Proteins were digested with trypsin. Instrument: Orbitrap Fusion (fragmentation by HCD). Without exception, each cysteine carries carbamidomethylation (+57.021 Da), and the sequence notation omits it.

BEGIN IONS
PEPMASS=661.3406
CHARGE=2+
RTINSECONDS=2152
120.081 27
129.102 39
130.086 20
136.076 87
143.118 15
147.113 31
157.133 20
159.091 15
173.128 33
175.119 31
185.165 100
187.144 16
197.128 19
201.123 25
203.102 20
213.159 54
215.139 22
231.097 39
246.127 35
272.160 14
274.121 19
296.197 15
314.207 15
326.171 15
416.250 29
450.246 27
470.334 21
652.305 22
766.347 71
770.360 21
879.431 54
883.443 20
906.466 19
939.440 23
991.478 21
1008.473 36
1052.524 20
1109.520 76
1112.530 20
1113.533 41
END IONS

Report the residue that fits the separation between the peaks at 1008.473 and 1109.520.
Gap 101.047: threonine (T), residue mass 101.048.

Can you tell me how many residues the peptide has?
Length: 11 residues.

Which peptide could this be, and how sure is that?
VLTEINSDQFR - 0.99

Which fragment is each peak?
* 175.119 = y1
* 450.246 = y3
* 652.305 = y5
* 766.347 = y6
* 879.431 = y7
* 1008.473 = y8
* 1109.520 = y9
* 213.159 = b2
* 314.207 = b3
* 296.197 = b3-H2O
* 185.165 = a2
* 187.144 = int. LT-CO
* 197.128 = int. LT-H2O
* 203.102 = int. TE-CO
* 215.139 = int. LT
* 231.097 = int. TE
* 120.081 = imm F

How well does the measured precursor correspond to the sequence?
The calculated m/z comes out at 661.3410, for an error of -0.6 ppm.

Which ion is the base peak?
m/z 185.165 is labelled a2, which refers to the first 2 residues (VL), charge 1+, minus CO.